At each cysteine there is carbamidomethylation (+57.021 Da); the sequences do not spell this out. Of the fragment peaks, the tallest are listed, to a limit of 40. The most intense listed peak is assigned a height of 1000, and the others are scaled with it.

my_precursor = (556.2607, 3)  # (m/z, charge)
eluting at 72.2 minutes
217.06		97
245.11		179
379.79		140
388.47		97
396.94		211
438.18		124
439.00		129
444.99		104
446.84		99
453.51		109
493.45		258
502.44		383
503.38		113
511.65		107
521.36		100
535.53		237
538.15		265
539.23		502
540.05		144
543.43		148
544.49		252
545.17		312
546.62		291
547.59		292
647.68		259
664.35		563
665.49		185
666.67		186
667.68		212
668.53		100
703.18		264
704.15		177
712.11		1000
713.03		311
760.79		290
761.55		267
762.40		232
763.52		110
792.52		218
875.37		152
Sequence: DEEKMELQEM(ox)QLK, weak, 50% / DEEKMEIQEM(ox)QLK, weak, 50%
Peak labels for the leading candidate: 245.11 is b2+; 388.47 is y3+; 396.94 is y6++; 438.18 is b7++; 453.51 is y7++; 493.45 is b8-H2O++; 502.44 is b8++ or b4+; 535.53 is y4+; 647.68 is y10++; 664.35 is y5+; 665.49 is y5+ M+1; 712.11 is y11++; 760.79 is b12++; 792.52 is y6+; 875.37 is b7+

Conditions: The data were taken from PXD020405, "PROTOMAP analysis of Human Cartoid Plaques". Material from Homo sapiens was analysed. Experimental condition: material: carotid atherosclerotic plaque tissue; clinical group: carotid atherosclerosis; method: SDS-PAGE in-gel tryptic digest, label-free LC-MS/MS; fraction: gel band 14. Proteins were cut into peptides with trypsin. Dissociation method: CID. Low-resolution MS/MS; allow 0.5 m/z on fragment masses.